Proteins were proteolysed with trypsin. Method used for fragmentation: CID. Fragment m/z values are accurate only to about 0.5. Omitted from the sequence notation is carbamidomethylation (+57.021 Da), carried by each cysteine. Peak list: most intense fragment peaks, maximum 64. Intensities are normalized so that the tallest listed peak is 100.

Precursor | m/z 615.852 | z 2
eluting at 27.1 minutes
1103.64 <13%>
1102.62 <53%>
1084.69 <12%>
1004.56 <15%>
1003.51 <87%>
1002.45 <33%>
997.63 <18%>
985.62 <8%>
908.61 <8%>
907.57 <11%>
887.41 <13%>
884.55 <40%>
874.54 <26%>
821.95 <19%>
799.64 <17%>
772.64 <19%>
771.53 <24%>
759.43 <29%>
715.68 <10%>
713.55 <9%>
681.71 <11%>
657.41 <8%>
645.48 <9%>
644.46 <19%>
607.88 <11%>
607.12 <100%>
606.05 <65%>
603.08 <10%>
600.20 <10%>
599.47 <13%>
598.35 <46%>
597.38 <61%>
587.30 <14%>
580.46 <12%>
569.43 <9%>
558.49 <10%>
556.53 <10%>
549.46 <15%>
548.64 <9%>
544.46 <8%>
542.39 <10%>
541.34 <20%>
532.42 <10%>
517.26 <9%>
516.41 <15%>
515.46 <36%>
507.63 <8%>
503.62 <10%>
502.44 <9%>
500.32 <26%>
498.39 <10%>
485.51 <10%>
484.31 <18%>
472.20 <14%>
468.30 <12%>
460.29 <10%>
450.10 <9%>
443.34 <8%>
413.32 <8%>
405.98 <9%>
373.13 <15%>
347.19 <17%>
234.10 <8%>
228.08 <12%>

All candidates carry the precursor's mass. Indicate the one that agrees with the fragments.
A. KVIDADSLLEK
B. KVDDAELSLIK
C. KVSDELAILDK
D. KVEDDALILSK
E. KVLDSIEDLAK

D

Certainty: 99%
Annotated peaks: 234.10 [y2] | 347.19 [y3] | 460.29 [y4] | 644.46 [y6] | 759.43 [y7] | 874.54 [y8] | 1003.51 [y9] | 502.44 [y9^2+] | 1102.62 [y10] | 228.08 [b2] | 472.20 [b4] | 587.30 [b5] | 771.53 [b7] | 884.55 [b8] | 997.63 [b9] | 1084.69 [b10] | 443.34 [y4-NH3] | 985.62 [y9-H2O] | 607.12 [prec-H2O^2+] | 645.48 [y6 13C] | 1004.56 [y9 13C] | 1103.64 [y10 13C]